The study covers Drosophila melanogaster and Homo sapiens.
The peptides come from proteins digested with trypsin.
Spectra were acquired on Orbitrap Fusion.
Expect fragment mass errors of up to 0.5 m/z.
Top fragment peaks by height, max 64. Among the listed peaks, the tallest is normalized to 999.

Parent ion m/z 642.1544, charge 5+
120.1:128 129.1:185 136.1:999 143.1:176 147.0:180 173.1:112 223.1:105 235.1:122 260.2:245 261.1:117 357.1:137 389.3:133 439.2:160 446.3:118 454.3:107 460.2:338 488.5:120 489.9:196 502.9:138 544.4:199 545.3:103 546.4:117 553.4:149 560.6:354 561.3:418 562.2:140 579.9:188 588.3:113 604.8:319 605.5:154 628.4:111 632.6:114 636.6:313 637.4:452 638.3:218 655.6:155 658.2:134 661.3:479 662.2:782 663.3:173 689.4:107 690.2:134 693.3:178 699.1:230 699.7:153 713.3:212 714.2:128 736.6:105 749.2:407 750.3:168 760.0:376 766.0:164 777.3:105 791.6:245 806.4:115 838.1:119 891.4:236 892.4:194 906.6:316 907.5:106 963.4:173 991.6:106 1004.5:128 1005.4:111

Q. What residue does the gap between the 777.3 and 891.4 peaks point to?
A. The gap amounts to 114.1; the matching residue is asparagine (N) at residue mass 114.0.

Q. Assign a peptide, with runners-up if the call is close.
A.
  GIQHLLDNLTAAGKLEHVALLSYSTTAELK | 99%

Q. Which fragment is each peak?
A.
| m/z | ion |
|---|---|
| 147.0 | y1 |
| 260.2 | y2 |
| 460.2 | y4 |
| 561.3 | y5 |
| 749.2 | y7 |
| 777.3 | b7 |
| 891.4 | b8 |
| 446.3 | b8^2+ |
| 1004.5 | b9 |
| 502.9 | b9^2+ |
| 553.4 | b10^2+ |
| 838.1 | b16^2+ |
| 906.6 | b17^2+ |
| 604.8 | b17^3+ |
| 991.6 | b19^2+ |
| 661.3 | b19^3+ |
| 143.1 | a2 |
| 389.3 | b7^2+ or y3 |
| 662.2 | y6 or b6 |
| 136.1 | immonium Y |
| 562.2 | y5 13C |
| 750.3 | y7 13C |

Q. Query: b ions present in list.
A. b7, b8, b9, b10, b16, b17 and b19.

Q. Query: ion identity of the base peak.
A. The identity of the m/z 136.1 peak is immonium Y: the immonium ion of tyrosine.

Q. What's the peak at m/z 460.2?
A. m/z 460.2 = y4; the last 4 residues (AELK), charge 1+.